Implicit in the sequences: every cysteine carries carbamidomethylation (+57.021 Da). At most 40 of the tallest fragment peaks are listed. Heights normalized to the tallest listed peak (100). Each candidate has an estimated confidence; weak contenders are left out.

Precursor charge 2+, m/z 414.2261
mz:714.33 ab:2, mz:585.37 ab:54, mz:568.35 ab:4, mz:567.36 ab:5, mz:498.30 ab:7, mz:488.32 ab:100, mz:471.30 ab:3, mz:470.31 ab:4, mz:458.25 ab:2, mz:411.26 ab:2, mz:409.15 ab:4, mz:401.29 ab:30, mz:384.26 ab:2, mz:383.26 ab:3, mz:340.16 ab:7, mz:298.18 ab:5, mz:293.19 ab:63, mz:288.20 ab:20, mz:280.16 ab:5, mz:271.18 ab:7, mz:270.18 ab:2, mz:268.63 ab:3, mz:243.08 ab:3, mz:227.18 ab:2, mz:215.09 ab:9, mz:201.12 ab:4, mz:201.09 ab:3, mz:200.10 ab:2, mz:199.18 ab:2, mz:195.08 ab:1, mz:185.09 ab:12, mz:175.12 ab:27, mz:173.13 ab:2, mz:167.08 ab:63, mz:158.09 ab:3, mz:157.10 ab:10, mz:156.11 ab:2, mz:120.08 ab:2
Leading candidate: [Gln->pyro-Glu]-QMPSLIR
Reliability: 99%
Alternative assignments: n/a
Precursor mass error: +0.6 ppm
Backbone bonds with an ion: 5 of 6
Protein: N-acetylglucosaminyl-diphospho-decaprenol L-rhamnosyltransferase (wbbL, P9WMY3)
Organism: Mycobacterium tuberculosis
Precursor neutral mass: 826.438 Da
Peak assignments: [(157.10, "internal PS-CO"), (158.09, "y1-NH3"), (167.08, "internal PS-H2O"), (173.13, "internal SL-CO"), (175.12, "y1"), (185.09, "internal PS"), (199.18, "internal LI-CO"), (201.12, "internal SL"), (215.09, "a2"), (227.18, "internal LI"), (243.08, "b2"), (271.18, "y2-NH3"), (280.16, "internal PSL-H2O"), (288.20, "y2"), (293.19, "y5++"), (298.18, "internal PSL"), (384.26, "y3-NH3"), (401.29, "y3"), (409.15, "b4-H2O"), (411.26, "internal PSLI"), (470.31, "y4-H2O"), (471.30, "y4-NH3"), (488.32, "y4"), (567.36, "y5-H2O"), (585.37, "y5")]

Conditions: Sample source (organism): Mycobacterium tuberculosis TBR27. Experimental condition: material: inner membrane domain fraction; medium: Middlebrook 7H9 with OADC. Digestion: trypsin. The mass spectrometer was Q Exactive.